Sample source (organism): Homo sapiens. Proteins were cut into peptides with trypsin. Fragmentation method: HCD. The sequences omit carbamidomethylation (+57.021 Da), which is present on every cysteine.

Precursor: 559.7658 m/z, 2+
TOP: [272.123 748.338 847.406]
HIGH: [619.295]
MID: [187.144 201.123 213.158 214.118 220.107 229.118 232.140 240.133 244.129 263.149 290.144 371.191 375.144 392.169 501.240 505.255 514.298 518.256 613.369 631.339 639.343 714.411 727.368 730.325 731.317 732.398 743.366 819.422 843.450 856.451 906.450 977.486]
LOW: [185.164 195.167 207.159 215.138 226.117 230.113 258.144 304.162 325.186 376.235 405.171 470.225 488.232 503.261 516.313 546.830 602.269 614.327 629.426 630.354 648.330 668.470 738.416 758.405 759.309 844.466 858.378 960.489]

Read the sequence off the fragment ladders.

The 2+ precursor at m/z 559.7658 corresponds to a neutral mass of 1117.517 Da.

From the C-terminus, the y series, with water plus one proton (19.018) as its origin:
y2 232.140: +213.122 = a mass that would fit G + R, or N + V
y3 392.169: +160.029 = C(+57.02)
y4 505.255: +113.086 = L/I
y5 619.295: +114.040 = N
y6 748.338: +129.043 = E
y7 847.406: +99.068 = V
y8 960.489: +113.083 = L/I
Last y ion to MH+: 158.04 = D with the terminal +43.01

b series, N-terminal end first, starting from the mass of a proton (1.007):
b2 272.123: +271.116 = a mass that would fit D + R
b3 371.191: +99.068 = V

Reading, N- to C-terminus: (+43.01)-DLVENLC(213.122 Da) (unresolved stretches are given as masses). L is written for L/I.

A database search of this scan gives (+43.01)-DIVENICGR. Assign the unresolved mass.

GR weighs 213.123, for the gap of 213.122.
Total: 1117.519 Da calculated, 1117.517 Da from the precursor.

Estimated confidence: near certain
Peak labels:
mz,ion
748.338,y6
847.406,y7
272.123,b2
619.295,y5
392.169,y3
371.191,b3
201.123,int(VE-CO)
505.255,y4
229.118,int(VE)
232.140,y2
730.325,y6-H2O
244.129,a2
731.317,y6-NH3
375.144,y3-NH3
213.158,int(IV)
185.164,int(IV-CO)
602.269,y5-NH3
960.489,y8